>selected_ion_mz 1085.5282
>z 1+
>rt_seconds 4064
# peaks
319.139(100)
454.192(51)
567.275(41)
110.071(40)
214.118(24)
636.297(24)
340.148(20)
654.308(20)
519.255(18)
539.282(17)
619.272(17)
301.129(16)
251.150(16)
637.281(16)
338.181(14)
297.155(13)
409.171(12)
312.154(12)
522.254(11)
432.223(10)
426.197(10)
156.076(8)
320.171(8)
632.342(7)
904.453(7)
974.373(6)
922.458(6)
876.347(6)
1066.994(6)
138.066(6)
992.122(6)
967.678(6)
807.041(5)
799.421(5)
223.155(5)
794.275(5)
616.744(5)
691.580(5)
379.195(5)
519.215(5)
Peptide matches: {"(-17.03)-QEVNISLHY": 0.99}
Modified residues: cyclisation to pyroglutamate on the N-terminus
Theoretical neutral mass: 1084.5189 Da
Error: +1.8 ppm
Share of listed intensity explained: 78%
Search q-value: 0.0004
Protein match: Tumor necrosis factor ligand superfamily member 4 (TNFSF4, P23510)
Position in protein: 111-119
Residues the ladder does not order: Q1-V3
Fragment assignments:
imm H	110.071
int VN	214.118
int LH-CO	223.155
int LH	251.150
y2-H2O+	301.129
a3+	312.154
y2+	319.139
int SLH-H2O	320.171
int SLH	338.181
b3+	340.148
a4+	426.197
y3+	432.223
b4+	454.192
y4+	519.255
a5+	539.282
b5+	567.275
y5+	632.342
b6-H2O+	636.297
b6-NH3+	637.281
b6+	654.308
b8+	904.453

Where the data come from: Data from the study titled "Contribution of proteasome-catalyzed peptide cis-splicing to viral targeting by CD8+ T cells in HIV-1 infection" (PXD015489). Taxon: Homo sapiens. Sample conditions: strain: C8166; material: T cell line cells; treatment: HIV-1 IIIB infection; extract: HLA class I-bound peptides (W6/32 immunoprecipitation). The samples were not digested with a protease. MS instrument: Orbitrap Fusion Lumos.